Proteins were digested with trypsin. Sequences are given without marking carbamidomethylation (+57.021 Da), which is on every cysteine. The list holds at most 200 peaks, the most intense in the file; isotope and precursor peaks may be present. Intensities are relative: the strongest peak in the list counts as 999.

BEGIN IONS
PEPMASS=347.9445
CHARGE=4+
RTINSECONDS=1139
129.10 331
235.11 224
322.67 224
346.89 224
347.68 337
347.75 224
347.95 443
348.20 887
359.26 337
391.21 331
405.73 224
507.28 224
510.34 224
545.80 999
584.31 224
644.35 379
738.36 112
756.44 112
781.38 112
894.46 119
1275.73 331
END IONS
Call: [Acetyl]-AGKPVLHHFNAR
Reliability: 85%
Next best: AGK[Acetyl]PVLHHFNAR - 15%
The doubt is over which residue is modified.
Calculated monoisotopic mass: 1387.7473 Da | Precursor mass error: +1.1 ppm | Matched intensity: 48% | Cleavages seen: 6 of 11 | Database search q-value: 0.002 | Precursor neutral mass: 1387.749 Da | Order not shown by the fragments: G2-K3, P4-V5, F9-R12
Assigned peaks (first sequence):
322.67,y(5)(2+)
347.95,parent(4+)
391.21,y(6)(2+)
507.28,y(4)
545.80,y(9)(2+)
644.35,y(5)
781.38,y(6)
894.46,y(7)
1275.73,y(11)